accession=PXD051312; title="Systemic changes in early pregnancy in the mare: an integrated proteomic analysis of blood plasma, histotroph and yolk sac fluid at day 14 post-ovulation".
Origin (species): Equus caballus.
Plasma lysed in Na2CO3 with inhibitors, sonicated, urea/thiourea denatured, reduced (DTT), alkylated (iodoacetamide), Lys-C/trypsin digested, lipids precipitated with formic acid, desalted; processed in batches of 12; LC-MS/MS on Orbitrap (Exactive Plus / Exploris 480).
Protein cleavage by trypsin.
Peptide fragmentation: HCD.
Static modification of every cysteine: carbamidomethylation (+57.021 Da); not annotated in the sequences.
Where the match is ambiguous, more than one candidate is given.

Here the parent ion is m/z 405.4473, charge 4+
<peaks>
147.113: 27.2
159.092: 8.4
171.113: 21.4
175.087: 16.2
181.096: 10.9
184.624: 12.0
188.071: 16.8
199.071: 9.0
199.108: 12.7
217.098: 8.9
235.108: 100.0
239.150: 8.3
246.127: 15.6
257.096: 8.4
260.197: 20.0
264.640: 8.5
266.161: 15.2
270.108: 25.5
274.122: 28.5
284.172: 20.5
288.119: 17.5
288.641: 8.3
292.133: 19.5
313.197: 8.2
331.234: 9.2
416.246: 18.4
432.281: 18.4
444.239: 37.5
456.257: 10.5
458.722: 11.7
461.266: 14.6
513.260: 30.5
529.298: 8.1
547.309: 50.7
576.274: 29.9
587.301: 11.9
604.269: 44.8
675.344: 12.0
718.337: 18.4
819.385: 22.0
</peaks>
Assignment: VRGMCVPTMMTAHK
Confidence: 0.99
Other contenders: none in contention
Modifications: only the fixed ones | Share of listed intensity explained: 36% | Bond coverage: 10 of 13 | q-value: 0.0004 | Neutral mass: 1617.760 Da | Residues whose order the peaks leave open: V1-G3, T11-A12
Assigned peaks: 147.11 y1 | 284.17 y2 | 456.26 y4 | 587.30 y5 | 718.34 y6 | 819.39 y7 | 458.72 y8++ | 313.20 b3 | 444.24 b4 | 604.27 b5 | 266.16 y2-H2O | 239.15 b2-NH3 | 416.25 a4 | 576.27 a5